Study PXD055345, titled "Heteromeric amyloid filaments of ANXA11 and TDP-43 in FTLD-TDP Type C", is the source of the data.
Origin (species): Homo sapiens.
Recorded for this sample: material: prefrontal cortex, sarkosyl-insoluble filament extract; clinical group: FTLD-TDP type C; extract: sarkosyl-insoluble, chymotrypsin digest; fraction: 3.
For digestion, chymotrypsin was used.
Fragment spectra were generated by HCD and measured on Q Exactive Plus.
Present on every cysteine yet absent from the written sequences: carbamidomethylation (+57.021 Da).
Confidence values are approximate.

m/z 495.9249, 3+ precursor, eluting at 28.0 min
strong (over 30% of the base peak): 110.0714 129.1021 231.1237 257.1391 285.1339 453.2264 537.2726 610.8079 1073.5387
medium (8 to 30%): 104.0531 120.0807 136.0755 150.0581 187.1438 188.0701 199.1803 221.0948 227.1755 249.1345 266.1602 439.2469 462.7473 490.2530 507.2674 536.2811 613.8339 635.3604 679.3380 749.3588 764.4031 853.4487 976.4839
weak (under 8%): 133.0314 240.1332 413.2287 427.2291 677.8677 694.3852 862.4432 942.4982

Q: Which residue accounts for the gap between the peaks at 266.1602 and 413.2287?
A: Subtraction gives 147.0685, which matches the residue mass of phenylalanine (F) (147.0684).

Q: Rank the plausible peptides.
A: {"KHFPNIDREKAM": "99%"}

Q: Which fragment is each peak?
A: [(104.05, "imm. M"), (110.07, "imm. H"), (120.08, "imm. F"), (150.06, "y1"), (221.09, "y2"), (249.13, "b2-NH3"), (257.14, "int HF-CO"), (266.16, "b2"), (285.13, "int HF"), (413.23, "b3"), (453.23, "y11+++"), (490.25, "p-NH3+++"), (537.27, "y9++"), (610.81, "y10++"), (679.34, "y11++"), (749.36, "y6"), (862.44, "y7"), (976.48, "y8"), (1073.54, "y9")]